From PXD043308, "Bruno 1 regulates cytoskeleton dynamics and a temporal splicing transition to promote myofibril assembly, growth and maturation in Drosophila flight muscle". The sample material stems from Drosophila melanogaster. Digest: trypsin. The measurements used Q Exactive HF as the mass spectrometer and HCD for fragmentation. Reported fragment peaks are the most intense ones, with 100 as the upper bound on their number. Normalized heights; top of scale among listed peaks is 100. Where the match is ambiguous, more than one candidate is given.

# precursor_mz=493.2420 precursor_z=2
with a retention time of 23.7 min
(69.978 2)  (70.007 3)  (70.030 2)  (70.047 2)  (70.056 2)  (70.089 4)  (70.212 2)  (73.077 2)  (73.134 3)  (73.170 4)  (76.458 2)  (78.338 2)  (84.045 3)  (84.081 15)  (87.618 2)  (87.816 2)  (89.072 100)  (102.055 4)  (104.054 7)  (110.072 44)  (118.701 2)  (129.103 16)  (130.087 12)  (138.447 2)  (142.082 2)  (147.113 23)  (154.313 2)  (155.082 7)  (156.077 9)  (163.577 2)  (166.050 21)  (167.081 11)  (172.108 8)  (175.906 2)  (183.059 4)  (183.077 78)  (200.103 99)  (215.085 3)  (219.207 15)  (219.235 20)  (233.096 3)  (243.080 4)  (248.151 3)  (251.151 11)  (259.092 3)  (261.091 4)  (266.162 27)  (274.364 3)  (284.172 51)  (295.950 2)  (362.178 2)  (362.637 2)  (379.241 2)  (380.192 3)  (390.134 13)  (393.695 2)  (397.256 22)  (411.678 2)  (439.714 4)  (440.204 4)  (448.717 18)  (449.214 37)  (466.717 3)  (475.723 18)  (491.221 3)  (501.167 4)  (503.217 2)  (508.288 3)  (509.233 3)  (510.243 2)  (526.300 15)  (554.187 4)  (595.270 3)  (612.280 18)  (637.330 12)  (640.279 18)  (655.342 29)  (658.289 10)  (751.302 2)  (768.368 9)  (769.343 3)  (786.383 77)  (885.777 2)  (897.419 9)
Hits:
1. AQMEELHK | firm
Modified residues: none
Chemical formula: C41H68N12O14S
Precursor mass error: -0.4 ppm
Share of listed intensity explained: 66%
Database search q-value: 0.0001
Organism: Drosophila melanogaster
Precursor neutral mass: 984.469 Da
Residues whose order the peaks leave open: A1-Q2
Assignments: 84.05 is immonium E-H2O | 84.08 is immonium K-NH3 | 102.06 is immonium E | 104.05 is immonium M | 110.07 is immonium H | 129.10 is y1-H2O | 130.09 is y1-NH3 | 147.11 is y1 | 172.11 is a2 | 183.08 is b2-NH3 | 200.10 is b2 | 233.10 is ME-CO internal | 243.08 is ME-H2O internal | 251.15 is LH internal | 259.09 is EE internal | 261.09 is ME internal | 266.16 is y2-H2O | 284.17 is y2 | 380.19 is ELH internal | 390.13 is MEE internal | 393.70 is y6++ | 397.26 is y3 | 411.68 is b7-NH3++ | 448.72 is y7-H2O++ | 449.21 is y7-NH3++ | 503.22 is MEEL internal | 508.29 is y4-H2O | 509.23 is EELH internal | 526.30 is y4 | 637.33 is y5-H2O | 655.34 is y5 | 768.37 is y6-H2O | 786.38 is y6 | 897.42 is y7-NH3